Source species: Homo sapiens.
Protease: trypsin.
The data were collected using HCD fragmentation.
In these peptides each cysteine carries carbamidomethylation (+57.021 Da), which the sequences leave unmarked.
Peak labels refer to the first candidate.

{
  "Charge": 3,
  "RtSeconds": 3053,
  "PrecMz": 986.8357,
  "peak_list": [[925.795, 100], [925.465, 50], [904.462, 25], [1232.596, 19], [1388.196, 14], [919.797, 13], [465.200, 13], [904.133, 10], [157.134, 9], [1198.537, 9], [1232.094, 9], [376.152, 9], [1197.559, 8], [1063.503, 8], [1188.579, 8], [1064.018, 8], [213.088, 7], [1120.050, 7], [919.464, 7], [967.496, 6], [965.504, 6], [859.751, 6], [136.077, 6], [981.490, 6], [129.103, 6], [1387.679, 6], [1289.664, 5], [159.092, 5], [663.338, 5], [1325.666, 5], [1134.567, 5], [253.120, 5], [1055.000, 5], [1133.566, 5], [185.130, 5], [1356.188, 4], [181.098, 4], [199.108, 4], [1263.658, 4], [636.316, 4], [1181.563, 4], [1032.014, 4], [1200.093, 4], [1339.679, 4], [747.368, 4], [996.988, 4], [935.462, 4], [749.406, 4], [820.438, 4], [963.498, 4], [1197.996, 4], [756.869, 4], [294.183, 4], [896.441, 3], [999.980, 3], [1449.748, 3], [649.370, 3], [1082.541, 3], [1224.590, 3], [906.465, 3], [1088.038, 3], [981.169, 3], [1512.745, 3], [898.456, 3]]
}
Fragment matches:
- y5, 636.316
- y6, 749.406
- y7, 820.438
- y8, 967.496
- y9, 1082.541
- y10, 1197.559
- y11, 1325.666
- y11 2+, 663.338
- y18 2+, 1063.503
- y19 2+, 1120.050
- y20 2+, 1188.579
- y21 2+, 1232.094
- y24 2+, 1387.679
- y24 3+, 925.465
- b2, 185.130
- b12, 1289.664
- y10-CH4SO, 1133.566
- y12-H2O 2+, 747.368
- y18-NH3 2+, 1055.000
- y21-CH4SO 2+, 1200.093
- a2, 157.134
- parent-CH4SO 3+, 965.504
- parent-NH3 3+, 981.169
- int. PTLSHI, 649.370
- W immonium, 159.092
- y24 3+ isotope, 925.795
- y10-CH4SO isotope, 1134.567
- y21 2+ isotope, 1232.596
Call: ALPTLSHIQEAQSAWKDDFALNSM(+15.99)LR (0.99)
PTMs: oxidation on M24
Chemical formula: C130H204N36O41S
Precursor error: +5.0 ppm
Matched intensity: 58%
Neutral mass: 2957.485 Da
Order not fixed by the main ion series: A1-L2, P3-L5, Q9-Q12, S13-W15, N22-R26